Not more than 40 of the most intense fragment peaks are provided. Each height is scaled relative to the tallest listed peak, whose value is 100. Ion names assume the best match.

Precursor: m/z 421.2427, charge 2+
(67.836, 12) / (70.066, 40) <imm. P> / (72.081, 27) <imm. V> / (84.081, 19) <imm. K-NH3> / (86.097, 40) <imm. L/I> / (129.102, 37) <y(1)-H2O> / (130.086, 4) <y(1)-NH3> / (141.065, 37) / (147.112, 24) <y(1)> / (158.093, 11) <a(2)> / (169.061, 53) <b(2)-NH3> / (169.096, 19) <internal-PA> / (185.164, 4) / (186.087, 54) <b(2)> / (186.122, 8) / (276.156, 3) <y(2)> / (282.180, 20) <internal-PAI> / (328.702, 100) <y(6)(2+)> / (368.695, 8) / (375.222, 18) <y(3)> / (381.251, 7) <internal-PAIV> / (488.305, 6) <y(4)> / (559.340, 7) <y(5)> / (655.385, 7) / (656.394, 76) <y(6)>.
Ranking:
1. ANPAIVEK - 99%
Theoretical neutral mass: 840.4705 Da | Mass error: +0.4 ppm | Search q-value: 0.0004 | Organism: Pseudomonas putida

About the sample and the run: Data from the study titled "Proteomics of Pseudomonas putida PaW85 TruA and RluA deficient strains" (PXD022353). Biological source: Pseudomonas putida KT2440. Proteins were subjected to digestion with trypsin. Run on LTQ Orbitrap XL.